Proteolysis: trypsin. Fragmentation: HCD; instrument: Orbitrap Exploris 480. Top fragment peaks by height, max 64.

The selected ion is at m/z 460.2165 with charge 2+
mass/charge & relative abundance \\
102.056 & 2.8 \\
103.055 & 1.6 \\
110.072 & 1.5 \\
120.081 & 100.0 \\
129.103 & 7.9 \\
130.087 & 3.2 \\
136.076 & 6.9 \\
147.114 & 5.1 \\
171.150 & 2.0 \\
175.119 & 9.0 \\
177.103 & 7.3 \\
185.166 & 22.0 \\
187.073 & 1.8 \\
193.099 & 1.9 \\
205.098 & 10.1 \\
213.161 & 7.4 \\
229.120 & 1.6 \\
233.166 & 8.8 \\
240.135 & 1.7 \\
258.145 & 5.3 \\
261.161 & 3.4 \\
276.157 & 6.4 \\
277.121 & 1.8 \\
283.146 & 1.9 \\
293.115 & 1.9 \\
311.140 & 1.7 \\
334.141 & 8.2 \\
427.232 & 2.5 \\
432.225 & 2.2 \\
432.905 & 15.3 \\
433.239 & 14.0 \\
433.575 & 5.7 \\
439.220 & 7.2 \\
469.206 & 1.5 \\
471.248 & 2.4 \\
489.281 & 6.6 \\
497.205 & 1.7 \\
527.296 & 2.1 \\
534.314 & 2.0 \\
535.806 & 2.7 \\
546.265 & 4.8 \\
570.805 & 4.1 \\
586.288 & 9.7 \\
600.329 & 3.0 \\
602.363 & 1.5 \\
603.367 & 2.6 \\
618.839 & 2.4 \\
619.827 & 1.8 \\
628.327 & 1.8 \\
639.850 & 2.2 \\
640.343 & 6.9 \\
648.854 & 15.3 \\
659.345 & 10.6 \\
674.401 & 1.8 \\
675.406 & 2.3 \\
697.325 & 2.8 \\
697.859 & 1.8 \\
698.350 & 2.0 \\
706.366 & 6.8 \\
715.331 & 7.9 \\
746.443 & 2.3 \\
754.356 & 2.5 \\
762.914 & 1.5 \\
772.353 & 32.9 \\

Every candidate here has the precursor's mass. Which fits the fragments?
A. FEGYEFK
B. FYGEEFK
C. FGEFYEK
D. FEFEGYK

Answer: C, FGEFYEK.

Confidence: very strong, 99%
Ion assignments:
147.11 y1
276.16 y2
439.22 y3
586.29 y4
715.33 y5
772.35 y6
205.10 b2
334.14 b3
129.10 y1-H2O
130.09 y1-NH3
258.15 y2-H2O
697.33 y5-H2O
177.10 a2
187.07 internal-GE
277.12 internal-EF
283.15 internal-FY-CO
293.12 internal-YE
311.14 internal-FY
497.21 internal-GEFY
102.06 imm. E
120.08 imm. F
136.08 imm. Y